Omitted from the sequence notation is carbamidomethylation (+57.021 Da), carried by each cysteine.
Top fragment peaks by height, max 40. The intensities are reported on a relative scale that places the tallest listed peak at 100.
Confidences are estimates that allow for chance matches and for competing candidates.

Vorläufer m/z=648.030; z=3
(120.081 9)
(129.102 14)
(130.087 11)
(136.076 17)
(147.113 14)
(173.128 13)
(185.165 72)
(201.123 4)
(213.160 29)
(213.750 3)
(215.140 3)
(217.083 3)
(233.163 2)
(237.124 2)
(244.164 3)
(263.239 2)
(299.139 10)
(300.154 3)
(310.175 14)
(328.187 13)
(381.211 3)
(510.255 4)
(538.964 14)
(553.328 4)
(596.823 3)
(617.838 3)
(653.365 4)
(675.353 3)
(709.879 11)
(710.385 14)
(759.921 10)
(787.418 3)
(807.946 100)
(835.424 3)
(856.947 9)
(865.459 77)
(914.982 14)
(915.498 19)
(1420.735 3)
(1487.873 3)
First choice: IVDPVSNLRLPVEEAYK
Assignment confidence: 99%
Other contenders: none close
Chemical formula: C88H144N22O27
Share of listed intensity explained: 80%
Bonds covered: 9 of 16
Source protein: Desmoplakin (DSP, P15924)
Order not shown by the fragments: P4-V5, S6-L10, P11-E13
Matched peaks:
147.11	y1 +K
310.18	y2 +Y
381.21	y3 +A
510.26	y4 +E
835.42	y7 +PVE
709.88	y12 2+
807.95	y14 2+ +PV
538.96	y14 3+
865.46	y15 2+ +D
914.98	y16 2+ +V
213.16	b2 +IV
328.19	b3 +D
129.10	y1-H2O
130.09	y1-NH3
856.95	y15-NH3 2+
185.17	a2
136.08	imm Y
710.39	y12 2+ isotope

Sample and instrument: Sample species: Homo sapiens. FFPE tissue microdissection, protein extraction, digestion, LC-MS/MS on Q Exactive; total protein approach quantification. Conditions of this sample: material: colorectal tissue, microdissected cells (FFPE); clinical group: cancer. The method of fragmentation was HCD.